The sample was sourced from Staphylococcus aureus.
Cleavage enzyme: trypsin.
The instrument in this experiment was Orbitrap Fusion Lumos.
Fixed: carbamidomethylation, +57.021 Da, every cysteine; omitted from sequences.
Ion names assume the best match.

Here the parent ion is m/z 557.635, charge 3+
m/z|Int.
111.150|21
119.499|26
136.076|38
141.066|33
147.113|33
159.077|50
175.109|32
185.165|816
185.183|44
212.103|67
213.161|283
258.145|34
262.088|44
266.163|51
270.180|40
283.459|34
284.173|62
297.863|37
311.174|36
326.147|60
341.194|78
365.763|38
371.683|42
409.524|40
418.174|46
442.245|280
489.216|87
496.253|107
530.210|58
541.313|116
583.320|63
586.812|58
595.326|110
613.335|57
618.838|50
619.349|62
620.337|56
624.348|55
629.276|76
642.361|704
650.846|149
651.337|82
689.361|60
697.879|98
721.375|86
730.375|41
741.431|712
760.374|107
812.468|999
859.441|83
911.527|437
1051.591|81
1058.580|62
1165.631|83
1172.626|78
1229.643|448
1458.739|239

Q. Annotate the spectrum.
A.
| m/z | ion |
|---|---|
| 141.07 | internal-GT-H2O |
| 147.11 | y1 |
| 159.08 | internal-GT |
| 185.17 | a2 |
| 213.16 | b2 |
| 258.15 | internal-VGT |
| 262.09 | internal-GGM[Oxidation] |
| 266.16 | y2-H2O |
| 270.18 | b3 |
| 284.17 | y2 |
| 341.19 | y3 |
| 442.25 | y4 |
| 541.31 | y5 |
| 586.81 | y12(2+) |
| 595.33 | b8-H2O |
| 613.34 | b8 |
| 624.35 | y6-H2O |
| 642.36 | y6 |
| 650.85 | y14(2+) |
| 721.38 | y16-NH3(2+) |
| 741.43 | y7 |
| 760.37 | b9 |
| 812.47 | y8 |
| 859.44 | b10 |
| 911.53 | y9 |
| 1051.59 | y11-CH4SO |
| 1058.58 | y10 |
| 1172.63 | y12 |
| 1458.74 | y16 |

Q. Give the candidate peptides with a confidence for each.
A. IVGTAGGGM[Oxidation]VAVTVTGHK [near certain]

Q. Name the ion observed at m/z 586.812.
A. m/z 586.812: y12(2+), the last 12 residues (GGMVAVTVTGHK), charge 2+.

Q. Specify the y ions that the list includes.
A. y1, y2, y3, y4, y5, y6, y7, y8, y9, y10, y12, y14 and y16.